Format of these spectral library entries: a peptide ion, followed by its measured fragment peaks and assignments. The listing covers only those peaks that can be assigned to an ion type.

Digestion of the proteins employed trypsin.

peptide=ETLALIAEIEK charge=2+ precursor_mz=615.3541
```
'86.096' '100.0' (immonium L/I),
'102.055' '14.5' (a1),
'129.102' '11.3' (y1-H2O),
'130.086' '4.1' (y1-NH3),
'147.113' '10.9' (y1),
'157.133' '3.4' (LA-CO internal),
'185.128' '7.3' (LA internal),
'187.144' '20.7' (TL-CO internal),
'197.128' '2.9' (TL-H2O internal),
'201.087' '3.5' (AE internal),
'203.103' '5.0' (a2),
'213.087' '12.8' (b2-H2O),
'215.139' '10.5' (TL internal),
'231.099' '5.6' (b2),
'258.144' '3.7' (y2-H2O),
'276.155' '4.3' (y2),
'298.213' '4.1' (LAL internal),
'314.170' '5.8' (IAE internal),
'326.171' '12.7' (b3-H2O),
'344.181' '3.3' (b3),
'389.240' '5.8' (y3),
'397.208' '10.6' (b4-H2O),
'415.218' '3.6' (b4),
'427.255' '3.8' (LIAE internal),
'518.282' '3.2' (y4),
'589.319' '11.9' (y5),
'702.402' '13.8' (y6),
'815.485' '10.5' (y7),
'886.527' '8.0' (y8)
```
Match confidence: 0.99

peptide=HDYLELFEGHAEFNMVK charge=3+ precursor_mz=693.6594
```
'147.113' '61.9' (y1),
'167.093' '9.7' (GH-CO internal),
'195.088' '10.6' (GH internal),
'215.139' '5.9' (LE-CO internal),
'235.082' '12.4' (b2-H2O),
'243.134' '13.6' (LE internal),
'246.181' '22.2' (y2),
'249.159' '10.4' (YL-CO internal),
'251.102' '13.9' (DY-CO internal),
'253.093' '100.0' (b2),
'262.118' '6.1' (FN internal),
'277.154' '11.1' (YL internal),
'279.097' '13.4' (DY internal),
'377.221' '9.4' (y3),
'392.180' '10.3' (DYL internal),
'398.146' '28.8' (b3-H2O),
'416.157' '32.0' (b3),
'501.245' '5.3' (a4),
'521.224' '9.6' (DYLE internal),
'529.239' '24.2' (b4),
'638.333' '12.6' (y5),
'658.283' '49.5' (b5),
'767.381' '21.9' (y6),
'771.367' '40.3' (b6),
'838.412' '33.9' (y7),
'918.441' '15.3' (b7),
'1032.485' '20.8' (y9),
'1104.498' '13.5' (b9),
'1161.537' '13.0' (y10),
'1308.605' '10.9' (y11),
'1421.690' '4.6' (y12)
```
Match confidence: 0.99

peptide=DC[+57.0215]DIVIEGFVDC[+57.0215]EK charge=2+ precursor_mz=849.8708
```
'120.081' '10.4' (immonium F),
'129.102' '8.6' (y1-H2O),
'147.113' '5.6' (y1),
'213.160' '5.1' (IV internal),
'243.134' '5.2' (IE internal),
'276.065' '29.3' (b2),
'391.091' '100.0' (b3),
'436.185' '19.9' (y3),
'476.181' '17.1' (a4),
'504.178' '35.7' (b4),
'551.215' '19.2' (y4),
'603.245' '18.7' (b5),
'797.347' '7.2' (y6),
'854.370' '36.2' (y7),
'983.422' '26.1' (y8),
'1096.494' '37.8' (y9),
'1195.570' '27.0' (y10)
```
Match confidence: 0.99

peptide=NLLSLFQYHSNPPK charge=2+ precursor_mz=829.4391
```
'120.081' '8.1' (immonium F),
'129.102' '6.3' (y1-H2O),
'136.076' '6.9' (immonium Y),
'147.113' '3.4' (y1),
'173.128' '3.1' (LS-CO internal),
'183.113' '13.7' (LS-H2O internal),
'200.139' '88.6' (a2),
'201.124' '10.2' (LS internal),
'211.108' '3.3' (b2-NH3),
'227.175' '1.9' (LL internal),
'228.134' '60.7' (b2),
'244.166' '17.5' (y2),
'261.161' '2.1' (LF internal),
'276.134' '2.7' (FQ internal),
'301.128' '2.5' (YH internal),
'313.222' '2.6' (a3),
'323.207' '13.9' (b3-H2O),
'324.192' '7.3' (b3-NH3),
'341.218' '100.0' (b3),
'410.240' '18.0' (b4-H2O),
'428.251' '12.5' (b4),
'438.234' '2.7' (y4-NH3),
'455.259' '11.2' (y4),
'502.204' '2.4' (YHSN internal),
'523.323' '5.7' (b5-H2O),
'542.293' '12.5' (y5),
'661.341' '2.2' (y6-H2O),
'679.353' '16.8' (y6),
'842.417' '21.9' (y7),
'952.463' '1.8' (y8-H2O),
'953.456' '6.9' (y8-NH3),
'970.472' '15.5' (y8),
'1117.541' '31.6' (y9),
'1230.617' '13.9' (y10),
'1299.640' '6.9' (b11-H2O),
'1317.655' '38.3' (b11)
```
Match confidence: 0.99